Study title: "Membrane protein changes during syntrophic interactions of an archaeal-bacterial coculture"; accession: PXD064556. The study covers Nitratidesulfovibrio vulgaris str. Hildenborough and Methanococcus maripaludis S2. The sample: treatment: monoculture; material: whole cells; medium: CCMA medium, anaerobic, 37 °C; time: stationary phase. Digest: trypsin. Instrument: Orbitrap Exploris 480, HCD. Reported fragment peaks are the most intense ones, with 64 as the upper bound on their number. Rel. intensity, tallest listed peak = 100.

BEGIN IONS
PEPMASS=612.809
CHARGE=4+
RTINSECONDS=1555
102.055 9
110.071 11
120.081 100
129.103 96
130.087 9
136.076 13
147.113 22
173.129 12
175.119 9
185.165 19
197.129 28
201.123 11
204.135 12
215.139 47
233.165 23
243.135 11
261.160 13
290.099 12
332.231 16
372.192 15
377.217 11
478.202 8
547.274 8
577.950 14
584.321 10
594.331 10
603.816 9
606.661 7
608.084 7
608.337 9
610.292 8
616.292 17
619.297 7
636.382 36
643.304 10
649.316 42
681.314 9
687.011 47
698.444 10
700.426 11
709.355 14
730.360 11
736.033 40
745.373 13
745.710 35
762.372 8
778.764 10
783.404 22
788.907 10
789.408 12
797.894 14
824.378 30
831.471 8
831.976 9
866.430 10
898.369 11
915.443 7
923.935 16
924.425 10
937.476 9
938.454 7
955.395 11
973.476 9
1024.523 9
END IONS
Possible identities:
  ELFLVDHAEKSQNLDDFDKGK, 0.99
Explained intensity: 60%
Bonds covered: 14 of 20
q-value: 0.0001
Measured neutral mass: 2447.207 Da
Stretches of unproven order: E1-L2, E9-N13, F17-D18
Peak assignments:
mz,ion
102.06,a1
110.07,imm. H
120.08,imm. F
129.10,y1-18
130.09,y1-17
147.11,y1
204.14,y2
215.14,a2
233.17,internal LF-28
243.14,b2
261.16,internal LF
332.23,y3
372.19,b3-18
577.95,y15^3
594.33,y5
616.29,y16^3
649.32,y17^3
687.01,y18^3
709.36,y6
736.03,y19^3
762.37,y13^2
797.89,y14^2
824.38,y7
866.43,y15^2
923.94,y16^2
937.48,y8
973.48,y17^2